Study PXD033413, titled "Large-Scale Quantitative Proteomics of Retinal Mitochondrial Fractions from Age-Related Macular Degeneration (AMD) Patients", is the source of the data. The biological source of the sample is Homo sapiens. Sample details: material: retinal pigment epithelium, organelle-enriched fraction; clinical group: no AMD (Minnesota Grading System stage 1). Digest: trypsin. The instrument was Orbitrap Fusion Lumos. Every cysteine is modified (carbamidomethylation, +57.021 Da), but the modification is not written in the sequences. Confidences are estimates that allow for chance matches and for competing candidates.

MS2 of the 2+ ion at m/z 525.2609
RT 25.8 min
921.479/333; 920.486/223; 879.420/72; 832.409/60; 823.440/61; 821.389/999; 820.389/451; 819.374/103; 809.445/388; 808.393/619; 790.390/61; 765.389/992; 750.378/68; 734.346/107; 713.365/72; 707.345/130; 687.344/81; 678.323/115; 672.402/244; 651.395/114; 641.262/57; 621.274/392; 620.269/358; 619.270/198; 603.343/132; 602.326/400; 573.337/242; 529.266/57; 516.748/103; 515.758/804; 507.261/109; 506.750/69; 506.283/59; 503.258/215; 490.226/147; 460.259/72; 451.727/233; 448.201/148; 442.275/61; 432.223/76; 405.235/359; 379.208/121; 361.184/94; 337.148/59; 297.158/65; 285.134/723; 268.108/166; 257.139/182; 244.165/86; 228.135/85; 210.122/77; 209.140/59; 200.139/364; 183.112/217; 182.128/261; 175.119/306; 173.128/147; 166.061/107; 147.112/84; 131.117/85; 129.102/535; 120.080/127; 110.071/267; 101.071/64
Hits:
- FHYVAAGER - 0.99
Modifications: none | Calculated monoisotopic mass: 1048.5090 Da | Error: -1.7 ppm | Cleavages seen: 7 of 8 | Protein: Epoxide hydrolase 4 (EPHX4, Q8IUS5) | Position in protein: 83-91 | Protein's organism: Homo sapiens | Order taken from the database: G7-E8
Annotated peaks:
- H immonium, 110.07
- F immonium, 120.08
- y1, 175.12
- a2, 257.14
- b2, 285.13
- y3, 361.18
- y4, 432.22
- b3, 448.20
- y8++, 451.73
- y5, 503.26
- prec-NH3++, 516.75
- y6, 602.33
- y7, 765.39